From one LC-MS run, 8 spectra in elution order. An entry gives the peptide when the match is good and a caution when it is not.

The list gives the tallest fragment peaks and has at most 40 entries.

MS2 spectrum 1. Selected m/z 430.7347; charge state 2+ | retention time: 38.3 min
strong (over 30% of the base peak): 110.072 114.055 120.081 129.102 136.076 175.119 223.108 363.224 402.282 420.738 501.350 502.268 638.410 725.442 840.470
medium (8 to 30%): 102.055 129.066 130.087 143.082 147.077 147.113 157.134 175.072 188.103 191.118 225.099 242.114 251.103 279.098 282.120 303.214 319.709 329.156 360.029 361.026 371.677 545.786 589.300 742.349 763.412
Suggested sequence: PSKEFPR (about even, 40%)
Fragment annotation:
y1 175.12
y6 763.41
b5 589.30
imm(E) 102.06
imm(F) 120.08

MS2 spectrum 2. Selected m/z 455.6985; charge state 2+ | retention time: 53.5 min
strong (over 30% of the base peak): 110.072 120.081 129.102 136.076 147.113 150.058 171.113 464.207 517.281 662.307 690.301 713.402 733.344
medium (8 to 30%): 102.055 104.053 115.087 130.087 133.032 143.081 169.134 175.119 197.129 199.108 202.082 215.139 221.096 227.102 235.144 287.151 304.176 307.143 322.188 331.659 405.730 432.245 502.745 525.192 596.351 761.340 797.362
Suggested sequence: FRC(cam)PEAM (highly likely, 90%)
Fragment annotation:
y1 150.06
y2 221.10
b2 304.18
b3 464.21
b5 690.30
b6 761.34
b2-NH3 287.15
a5 662.31
a6 733.34
imm(E) 102.06
imm(M) 104.05
imm(F) 120.08

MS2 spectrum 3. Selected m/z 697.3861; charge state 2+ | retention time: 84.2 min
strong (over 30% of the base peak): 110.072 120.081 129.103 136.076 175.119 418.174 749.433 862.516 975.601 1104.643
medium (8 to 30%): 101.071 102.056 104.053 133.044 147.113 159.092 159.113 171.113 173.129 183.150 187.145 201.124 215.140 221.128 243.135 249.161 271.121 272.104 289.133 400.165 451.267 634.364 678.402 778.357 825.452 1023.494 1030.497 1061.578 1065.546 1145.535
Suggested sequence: C(cam)KELLAQVLYR via the M+1 peak (almost certain, 99%)
Fragment annotation:
y1 175.12
y3 451.27
y6 749.43
y7 862.52
y8 975.60
y9 1104.64
b2 289.13
b3 418.17
b2-H2O 271.12
b2-NH3 272.10
b3-H2O 400.17
a1 133.04
int EL-CO 215.14
int EL 243.14
imm(Q) 101.07
imm(E) 102.06
imm(Y) 136.08

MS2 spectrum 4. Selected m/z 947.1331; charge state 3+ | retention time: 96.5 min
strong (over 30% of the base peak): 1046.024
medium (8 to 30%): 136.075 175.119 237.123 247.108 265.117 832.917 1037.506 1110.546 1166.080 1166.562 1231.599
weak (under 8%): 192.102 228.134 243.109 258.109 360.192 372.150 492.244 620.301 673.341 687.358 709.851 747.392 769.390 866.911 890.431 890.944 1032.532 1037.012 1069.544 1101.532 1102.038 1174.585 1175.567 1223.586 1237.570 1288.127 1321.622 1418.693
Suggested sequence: unidentified

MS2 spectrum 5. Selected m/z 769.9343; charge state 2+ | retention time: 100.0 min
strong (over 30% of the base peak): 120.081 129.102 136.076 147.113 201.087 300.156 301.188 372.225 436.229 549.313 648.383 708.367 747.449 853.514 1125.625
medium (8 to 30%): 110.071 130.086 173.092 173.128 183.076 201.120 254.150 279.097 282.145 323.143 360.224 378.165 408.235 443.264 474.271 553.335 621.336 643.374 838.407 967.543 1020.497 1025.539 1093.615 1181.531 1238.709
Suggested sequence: EAVLGTNPISLAAPGK via the M+1 peak (almost certain, 99%)
Fragment annotation:
y1 147.11
y3 301.19
y4 372.23
y5 443.26
y7 643.37
y9 853.51
y12 1125.63
y13 1238.71
b2 201.09
b3 300.16
y1-H2O 129.10
y1-NH3 130.09
b2-H2O 183.08
b3-H2O 282.15
a2 173.09
int PISLAA 553.34

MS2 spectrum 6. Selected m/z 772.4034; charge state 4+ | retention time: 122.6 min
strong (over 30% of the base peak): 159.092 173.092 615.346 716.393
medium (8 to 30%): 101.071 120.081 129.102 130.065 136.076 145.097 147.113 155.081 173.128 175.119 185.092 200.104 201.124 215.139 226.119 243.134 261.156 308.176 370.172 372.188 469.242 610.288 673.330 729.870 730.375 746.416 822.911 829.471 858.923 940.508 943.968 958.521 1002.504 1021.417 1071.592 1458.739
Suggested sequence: TAQPSVFSQGKDHAVYLWIELTPSANVK (highly likely, 90%)
Fragment annotation:
y1 147.11
y6 615.35
y6²⁺ 308.18
y7 716.39
y8 829.47
y9 958.52
b2 173.09
b16²⁺ 858.92
y1-H2O 129.10
y9-H2O 940.51
b2-H2O 155.08
a2 145.10
int PS 185.09
int AQ 200.10
int LT 215.14
int QP 226.12
int IE 243.13
int PSAN 370.17
int SANV 372.19
int PSANV 469.24
imm(Q) 101.07
imm(F) 120.08
imm(Y) 136.08
imm(W) 159.09

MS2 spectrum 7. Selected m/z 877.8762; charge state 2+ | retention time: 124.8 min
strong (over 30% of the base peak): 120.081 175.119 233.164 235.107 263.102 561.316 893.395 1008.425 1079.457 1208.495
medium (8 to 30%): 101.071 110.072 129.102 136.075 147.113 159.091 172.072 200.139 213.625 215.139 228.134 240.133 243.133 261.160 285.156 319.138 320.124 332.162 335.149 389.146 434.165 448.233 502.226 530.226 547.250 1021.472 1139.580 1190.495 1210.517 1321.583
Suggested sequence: unidentified

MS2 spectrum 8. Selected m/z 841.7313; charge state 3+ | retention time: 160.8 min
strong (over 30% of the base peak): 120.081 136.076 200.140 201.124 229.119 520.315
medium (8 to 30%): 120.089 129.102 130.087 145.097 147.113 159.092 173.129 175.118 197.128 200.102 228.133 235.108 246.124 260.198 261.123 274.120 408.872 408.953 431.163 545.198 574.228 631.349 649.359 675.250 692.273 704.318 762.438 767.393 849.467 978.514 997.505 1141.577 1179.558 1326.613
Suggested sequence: DLVPDM(ox)ANFYAQYESIEPYLK via the M+1 peak (more likely than not, 75%); alternatively DLVP(ox)DMANFYAQYESIEPYLK via the M+1 peak (less likely, 10%)
Fragment annotation (best match):
y1 147.11
y2 260.20
y4 520.32
y5 649.36
y6 762.44
y7 849.47
y8 978.51
y9 1141.58
b2 229.12
y1-H2O 129.10
y1-NH3 130.09
y5-H2O 631.35
a2 201.12
int VP 197.13
int AQ 200.10
int YA 235.11
int PY 261.12
int PDM(ox)A 431.16
int PDM(ox)ANF 692.27
imm(F) 120.08
imm(Y) 136.08

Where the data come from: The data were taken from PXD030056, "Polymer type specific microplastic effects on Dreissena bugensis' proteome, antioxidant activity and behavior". The biological source of the sample is Dreissena rostriformis bugensis. Conditions of this sample: material: digestive gland. The digesting enzyme was trypsin. The experiment used Q Exactive HF-X as its mass spectrometer.